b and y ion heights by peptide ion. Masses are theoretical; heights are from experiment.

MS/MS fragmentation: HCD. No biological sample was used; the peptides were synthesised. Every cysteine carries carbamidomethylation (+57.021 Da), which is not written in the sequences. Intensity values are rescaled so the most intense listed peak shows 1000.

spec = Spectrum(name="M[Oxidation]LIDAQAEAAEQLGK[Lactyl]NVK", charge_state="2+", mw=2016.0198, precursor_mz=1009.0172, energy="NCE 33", ms2=[(374.21, 1000, "b3"), (261.13, 959, "b2"), (617.36, 844, "y5"), (1329.70, 407, "y12"), (1129.62, 384, "y10"), (147.11, 366, "y1"), (1058.58, 345, "y9"), (489.24, 336, "b4"), (1258.66, 319, "y11"), (360.22, 304, "y3"), (730.45, 294, "y6"), (560.34, 245, "y4"), (1159.53, 239, "b11"), (246.18, 200, "y2"), (987.55, 192, "y8"), (858.50, 179, "y7"), (688.33, 153, "b6")])

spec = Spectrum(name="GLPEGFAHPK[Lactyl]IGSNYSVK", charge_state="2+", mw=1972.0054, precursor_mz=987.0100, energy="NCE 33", ms2=[(1164.63, 1000, "y10"), (901.96, 460, "y16^2+"), (809.39, 298, "b8"), (147.11, 283, "y1"), (754.37, 224, "y7"), (333.21, 195, "y3"), (246.18, 158, "y2"), (1301.68, 148, "y11"), (867.46, 143, "y8"), (496.28, 100, "y4"), (1067.57, 99, "y9"), (1106.56, 95, "b10"), (1219.65, 89, "b11"), (1372.72, 86, "y12"), (651.35, 79, "y11^2+"), (788.91, 76, "y14^2+"), (582.82, 72, "y10^2+"), (1576.81, 61, "y14"), (697.35, 56, "y6"), (601.30, 48, "b6"), (1477.74, 43, "b14"), (610.32, 42, "y5"), (610.33, 42, "b11^2+"), (672.34, 42, "b7"), (1363.70, 37, "b13"), (1519.79, 33, "y13"), (853.43, 30, "y15^2+"), (454.23, 30, "b5"), (171.11, 29, "b2"), (268.17, 27, "b3"), (397.21, 27, "b4"), (1802.91, 27, "y16"), (1276.67, 26, "b12"), (1640.81, 22, "b15")])

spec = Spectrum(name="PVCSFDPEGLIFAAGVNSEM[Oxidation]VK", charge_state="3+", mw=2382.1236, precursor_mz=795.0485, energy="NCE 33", ms2=[(879.42, 1000, "y8"), (950.46, 702, "y9"), (1168.57, 605, "y11"), (723.33, 573, "y6"), (1021.50, 437, "y10"), (147.11, 337, "y1"), (197.13, 292, "b2"), (609.29, 279, "y5"), (822.40, 229, "y7"), (393.22, 228, "y3"), (522.26, 195, "y4"), (989.40, 110, "b9"), (440.22, 92, "y8^2+")])

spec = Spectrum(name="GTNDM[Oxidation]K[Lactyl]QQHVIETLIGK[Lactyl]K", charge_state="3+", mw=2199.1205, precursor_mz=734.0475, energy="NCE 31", ms2=[(159.08, 1000, "b2"), (147.11, 942, "y1"), (605.36, 755, "y10^2+"), (517.33, 566, "y4"), (404.25, 431, "y3"), (973.59, 425, "y8"), (860.51, 420, "y7"), (733.42, 262, "y12^2+"), (833.48, 252, "y13^2+"), (388.15, 219, "b4"), (347.23, 206, "y2"), (630.42, 165, "y5"), (1209.72, 154, "y10"), (731.47, 151, "y6"), (1027.51, 106, "b17^2+"), (1072.66, 95, "y9"), (991.41, 74, "b8"), (535.18, 64, "b5"), (430.76, 59, "y7^2+"), (1337.78, 52, "y11"), (1340.63, 41, "b11"), (564.74, 35, "b9^2+"), (907.00, 28, "y14^2+"), (1021.53, 27, "y16^2+"), (964.51, 24, "y15^2+"), (1465.84, 12, "y12"), (259.17, 9, "y4^2+")])

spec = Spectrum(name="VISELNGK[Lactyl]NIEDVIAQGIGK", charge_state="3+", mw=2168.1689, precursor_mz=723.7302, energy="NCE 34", ms2=[(573.34, 1000, "y6"), (686.42, 811, "y7"), (1029.56, 677, "y10"), (900.51, 538, "y9"), (374.24, 536, "y4"), (213.16, 488, "b2"), (204.13, 463, "y2"), (502.30, 299, "y5"), (429.23, 281, "b4"), (785.49, 263, "y8"), (1027.54, 172, "b9"), (656.36, 136, "b6"), (1256.68, 131, "y12"), (317.22, 127, "y3"), (147.11, 124, "y1"), (1142.64, 121, "y11"), (913.50, 103, "b8"), (542.32, 94, "b5"), (1384.70, 89, "b12"), (300.19, 87, "b3"), (1140.63, 82, "b10"), (713.38, 73, "b7"), (515.28, 41, "y10^2+"), (570.82, 36, "b10^2+"), (343.71, 30, "y7^2+"), (1513.82, 30, "y14"), (393.25, 26, "y8^2+"), (514.27, 25, "b9^2+")])